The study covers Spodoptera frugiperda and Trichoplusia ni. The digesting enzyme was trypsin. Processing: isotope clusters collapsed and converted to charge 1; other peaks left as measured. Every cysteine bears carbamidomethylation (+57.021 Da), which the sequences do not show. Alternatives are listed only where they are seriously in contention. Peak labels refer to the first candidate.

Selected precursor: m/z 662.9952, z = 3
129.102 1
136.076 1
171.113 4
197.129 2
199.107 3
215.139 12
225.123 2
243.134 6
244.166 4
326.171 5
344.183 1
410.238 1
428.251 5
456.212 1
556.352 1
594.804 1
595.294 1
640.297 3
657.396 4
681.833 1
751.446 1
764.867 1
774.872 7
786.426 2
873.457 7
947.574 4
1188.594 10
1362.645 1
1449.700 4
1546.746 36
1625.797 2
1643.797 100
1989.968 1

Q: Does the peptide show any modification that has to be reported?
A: Nope.

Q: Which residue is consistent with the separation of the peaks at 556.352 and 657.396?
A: Gap: 101.044 | Match: threonine (T) | Residue mass: 101.048

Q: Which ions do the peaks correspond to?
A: [(1643.797, "y16"), (1546.746, "y15"), (215.139, "a2"), (1188.594, "y11"), (873.457, "y8"), (243.134, "b2"), (326.171, "b3-H2O"), (428.251, "y4"), (1449.700, "y14"), (244.166, "y2"), (171.113, "internal TP-CO"), (657.396, "y6"), (199.107, "internal TP"), (1625.797, "y16-H2O"), (225.123, "b2-H2O"), (786.426, "y7"), (456.212, "internal PPSSS"), (129.102, "y1-H2O"), (344.183, "b3"), (410.238, "y4-H2O"), (1362.645, "y13"), (594.804, "y11(2+)"), (681.833, "y13(2+)"), (764.867, "y15-H2O(2+)"), (556.352, "y5")]

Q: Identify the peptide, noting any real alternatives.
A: EITPPSSSPSMSETKPSPK
Conf.: 0.99

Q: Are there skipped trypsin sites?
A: It has none.

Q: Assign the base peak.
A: mz=1643.797; ion=y16; description=the last 16 residues (PPSSSPSMSETKPSPK), charge 1+